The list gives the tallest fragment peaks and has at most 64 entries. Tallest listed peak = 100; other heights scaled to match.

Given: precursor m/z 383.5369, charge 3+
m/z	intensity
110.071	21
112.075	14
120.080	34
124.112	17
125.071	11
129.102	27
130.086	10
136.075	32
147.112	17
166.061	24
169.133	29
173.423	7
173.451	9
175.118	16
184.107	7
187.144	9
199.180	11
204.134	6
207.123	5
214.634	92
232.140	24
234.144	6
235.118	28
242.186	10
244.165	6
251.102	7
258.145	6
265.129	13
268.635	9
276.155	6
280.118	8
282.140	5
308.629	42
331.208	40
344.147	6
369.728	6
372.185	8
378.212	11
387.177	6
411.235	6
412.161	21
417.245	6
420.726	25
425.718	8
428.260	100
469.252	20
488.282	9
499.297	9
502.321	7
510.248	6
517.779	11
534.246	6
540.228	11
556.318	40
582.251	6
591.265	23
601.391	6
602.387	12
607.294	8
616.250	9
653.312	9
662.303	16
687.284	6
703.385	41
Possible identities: {"NPPHFGAPVGR": 0.99}
Mods: none; Molecular formula: C52H77N17O13; Theoretical neutral mass: 1147.5887 Da; Precursor error: +0.2 ppm; Order not fixed by the main ion series: none
Fragment assignments:
* 175.118 = y1
* 232.140 = y2
* 331.208 = y3
* 428.260 = y4
* 214.634 = y4++
* 499.297 = y5
* 556.318 = y6
* 703.385 = y7
* 420.726 = y8++
* 469.252 = y9++
* 517.779 = y10++
* 411.235 = y4-NH3
* 184.107 = a2
* 207.123 = int. PH-CO
* 235.118 = int. PH
* 510.248 = int. PHFGA
* 607.294 = int. PPHFGA
* 110.071 = immonium H
* 120.080 = immonium F

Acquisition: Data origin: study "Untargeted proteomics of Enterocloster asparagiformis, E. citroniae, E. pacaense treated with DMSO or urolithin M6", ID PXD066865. The sample: material: cell lysate; treatment: vehicle (DMSO); time: 4 h. The protein sample was treated with trypsin for digestion. These spectra were measured on Orbitrap Fusion.